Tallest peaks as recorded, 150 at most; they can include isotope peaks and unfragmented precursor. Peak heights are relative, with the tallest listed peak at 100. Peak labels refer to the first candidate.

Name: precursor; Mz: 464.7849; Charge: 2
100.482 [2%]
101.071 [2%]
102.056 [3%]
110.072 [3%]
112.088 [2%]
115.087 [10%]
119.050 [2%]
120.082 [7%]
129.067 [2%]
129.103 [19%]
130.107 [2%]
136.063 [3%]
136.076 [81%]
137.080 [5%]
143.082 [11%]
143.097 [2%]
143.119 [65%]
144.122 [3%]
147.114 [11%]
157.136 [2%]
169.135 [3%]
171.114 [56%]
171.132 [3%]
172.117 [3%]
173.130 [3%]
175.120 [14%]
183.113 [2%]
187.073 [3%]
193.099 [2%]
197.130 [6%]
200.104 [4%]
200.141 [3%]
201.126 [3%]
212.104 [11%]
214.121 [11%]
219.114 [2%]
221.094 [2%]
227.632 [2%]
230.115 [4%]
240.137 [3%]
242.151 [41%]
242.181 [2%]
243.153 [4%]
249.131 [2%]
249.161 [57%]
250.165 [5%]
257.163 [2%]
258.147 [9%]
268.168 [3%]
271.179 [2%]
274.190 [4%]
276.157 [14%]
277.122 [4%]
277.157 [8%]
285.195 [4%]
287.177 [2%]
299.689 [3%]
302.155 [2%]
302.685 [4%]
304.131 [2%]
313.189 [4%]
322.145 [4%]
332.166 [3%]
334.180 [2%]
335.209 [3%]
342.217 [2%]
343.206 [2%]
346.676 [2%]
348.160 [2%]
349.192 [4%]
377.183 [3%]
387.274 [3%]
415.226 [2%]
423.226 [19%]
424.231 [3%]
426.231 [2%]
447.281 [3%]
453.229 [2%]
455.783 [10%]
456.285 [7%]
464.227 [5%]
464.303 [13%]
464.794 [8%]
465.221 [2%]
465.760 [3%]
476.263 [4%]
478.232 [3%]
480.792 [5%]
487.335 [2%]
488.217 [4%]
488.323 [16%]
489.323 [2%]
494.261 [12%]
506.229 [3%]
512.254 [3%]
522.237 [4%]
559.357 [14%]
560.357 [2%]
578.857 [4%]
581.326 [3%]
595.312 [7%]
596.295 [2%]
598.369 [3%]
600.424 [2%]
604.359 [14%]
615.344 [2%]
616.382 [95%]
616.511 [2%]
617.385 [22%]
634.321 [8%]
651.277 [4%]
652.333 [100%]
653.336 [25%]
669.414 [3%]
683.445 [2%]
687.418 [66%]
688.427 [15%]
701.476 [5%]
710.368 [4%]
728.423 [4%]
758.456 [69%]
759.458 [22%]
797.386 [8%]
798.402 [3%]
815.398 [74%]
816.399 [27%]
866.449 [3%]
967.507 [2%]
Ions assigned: y1 +R (175.120) | y2 +V (274.190) | y3 +L (387.274) | y4 +T (488.323) | y5 +A (559.357) | y6 +G (616.382) | y7 +A (687.418) | y8 +A (758.456) | b2 +GL (171.114) | b3 +A (242.151) | b4 +A (313.189) | y2-NH3 (257.163) | y5-H2O²⁺ (271.179) | y6-H2O (598.369) | y6-H2O²⁺ (299.689) | y7-H2O (669.414) | y7-H2O²⁺ (335.209) | a2 (143.119) | a4 (285.195) | precursor-H2O²⁺ (455.783) | internal-AG-CO (101.071) | internal-AA-CO (115.087) | internal-AG (129.067) | internal-AA (143.082) | internal-AAG (200.104) | internal-GAT-H2O (212.104) | internal-GAT (230.115) | Imm-R-NH3 (112.088) | a2+i (144.122) | b2+i (172.117) | b3+i (243.153) | precursor-H2O²⁺+i (456.285) | y4+i (489.323) | y5+i (560.357) | y6+i (617.385) | y7+i (688.427) | y8+i (759.458)
Peptide matches: {"GLAAGATLVR": "confident, 99%"}
Modifications: none | Elemental formula: C40H73N13O12 | Theoretical neutral mass: 927.5502 Da | Intensity explained: 45% | From protein: methylmalonate-semialdehyde dehydrogenase (CoA acylating) (DEACI_1159, A0A8S0Y2B4) | Organism: Acididesulfobacillus acetoxydans | Neutral mass: 927.555 Da
Probable co-eluting peptide: IYGTAFEK, 2+, precursor 464.75. Ions: y1 (147.114) | y2 (276.157) | b2 (277.157) | b3 (334.180) | y3 (423.226) | y4 (494.261) | y5 (595.312) | y6 (652.333) | b6 (653.336) | y7 (815.398)

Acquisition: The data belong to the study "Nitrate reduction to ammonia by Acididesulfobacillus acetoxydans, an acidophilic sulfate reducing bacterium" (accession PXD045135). The sample was taken from Acididesulfobacillus acetoxydans. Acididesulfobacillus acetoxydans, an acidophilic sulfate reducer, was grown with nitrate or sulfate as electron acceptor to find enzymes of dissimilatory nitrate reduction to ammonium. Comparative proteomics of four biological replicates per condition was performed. Sample details: strain: DSM 29876; material: cells; medium: anoxic basal medium with glycerol and yeast extract; time: mid-exponential phase; treatment: sulfate as electron acceptor (20 mM sulfate). Protease used: trypsin. The fragmentation method was HCD, and the measurements were made on Orbitrap Exploris 480.